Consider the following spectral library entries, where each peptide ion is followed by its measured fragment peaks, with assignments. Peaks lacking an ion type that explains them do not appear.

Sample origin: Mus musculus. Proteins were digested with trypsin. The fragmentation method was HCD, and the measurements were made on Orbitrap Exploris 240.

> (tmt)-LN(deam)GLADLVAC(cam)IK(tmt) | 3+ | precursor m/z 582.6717
133.041|0.073 "C(cam) immonium", 187.069|0.072 "int. AD", 204.076|0.028 "int. AC(cam)-CO", 230.167|0.267 "whole tag", 232.071|0.042 "int. AC(cam)", 300.148|0.026 "int. LAD", 315.255|0.029 "a1", 325.195|0.036 "y3(2+)",
343.250|0.089 "b1", 376.270|0.520 "y1", 458.274|0.296 "b2", 489.352|0.349 "y2", 515.295|0.149 "b3", 600.382|0.047 "a4", 610.367|0.065 "b4-H2O", 628.376|0.233 "b4",
649.379|0.314 "y3", 699.412|0.112 "b5", 720.415|0.424 "y4", 814.437|1.000 "b6", 819.483|0.045 "y5", 899.521|0.047 "a7", 927.518|0.401 "b7", 1026.587|0.044 "b8"
Chance of being right: 99%

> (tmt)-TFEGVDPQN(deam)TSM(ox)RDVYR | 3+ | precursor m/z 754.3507
112.085|0.046 "R-NH3 immonium", 120.079|0.035 "F immonium", 136.074|0.060 "Y immonium", 158.090|0.042 "y1-NH3", 175.116|0.285 "y1", 198.121|0.038 "int. PQ-CO", 226.115|0.074 "int. PQ", 230.166|0.177 "whole tag",
303.218|0.058 "a1", 321.151|0.040 "y2-NH3", 331.213|0.156 "b1", 338.177|0.045 "y2", 341.140|0.044 "int. DPQ", 354.688|0.031 "y5(2+)", 437.244|0.241 "y3", 450.284|0.045 "a2",
478.279|0.113 "b2", 490.244|0.821 "y8-CH4SO(2+)", 513.239|0.029 "y8-H2O(2+)", 522.242|0.111 "y8(2+)", 547.756|0.282 "y9-CH4SO(2+)", 552.269|0.087 "y4", 579.325|0.067 "a3", 579.755|0.036 "y9(2+)",
607.319|0.215 "b3", 660.310|0.514 "y11-CH4SO(2+)", 664.340|0.315 "b4", 691.340|0.038 "y5-NH3", 692.306|0.069 "y11(2+)", 733.016|0.064 "precursor-CH4SO(3+)", 735.411|0.143 "a5", 763.406|0.169 "b5",
860.424|0.043 "b6-H2O", 878.431|1.000 "b6", 883.375|0.074 "y15-H2O(2+)", 979.480|0.055 "y8-CH4SO", 1094.506|0.038 "y9-CH4SO", 1218.564|0.074 "b9", 1302.588|0.041 "b10-NH3"
Chance of being right: 98%

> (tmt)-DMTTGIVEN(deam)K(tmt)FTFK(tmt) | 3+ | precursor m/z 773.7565
120.079|0.107 "F immonium", 230.166|0.889 "whole tag", 345.192|0.358 "b1", 376.270|0.342 "y1", 448.235|0.070 "a2", 476.230|0.128 "b2", 523.336|0.119 "y2", 549.282|0.063 "a3",
564.854|1.000 "y5(2+)", 577.277|0.171 "b3", 622.367|0.182 "y6(2+)", 624.382|0.183 "y3", 678.321|0.144 "b4", 735.341|0.366 "b5", 736.422|0.061 "y8(2+)", 767.751|0.062 "precursor-H2O(3+)",
771.447|0.217 "y4", 820.431|0.164 "a6", 848.424|0.348 "b6", 947.491|0.134 "b7", 1076.533|0.123 "b8", 1128.697|0.073 "y5", 1191.557|0.288 "b9", 1243.727|0.065 "y6",
1372.770|0.072 "y7", 1471.842|0.060 "y8"
Chance of being right: 99%

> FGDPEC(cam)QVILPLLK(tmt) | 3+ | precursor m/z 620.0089
120.079|0.214 "F immonium", 133.041|0.090 "C(cam) immonium", 183.146|0.331 "int. LP-CO", 211.141|0.228 "int. LP", 227.099|0.159 "int. PE", 230.166|0.212 "whole tag", 289.092|0.144 "int. C(cam)Q", 320.119|0.083 "b3",
350.248|0.113 "y4(2+)", 376.270|0.549 "y1", 387.127|0.181 "int. PEC(cam)", 489.352|0.893 "y2", 515.182|0.259 "int. PEC(cam)Q", 546.211|0.126 "b5", 602.433|0.409 "y3", 614.251|0.215 "int. PEC(cam)QV",
699.484|1.000 "y4", 706.237|0.067 "b6", 812.566|0.076 "y5", 817.272|0.048 "b7-NH3", 834.296|0.278 "b7", 933.359|0.162 "b8"
Chance of being right: 99%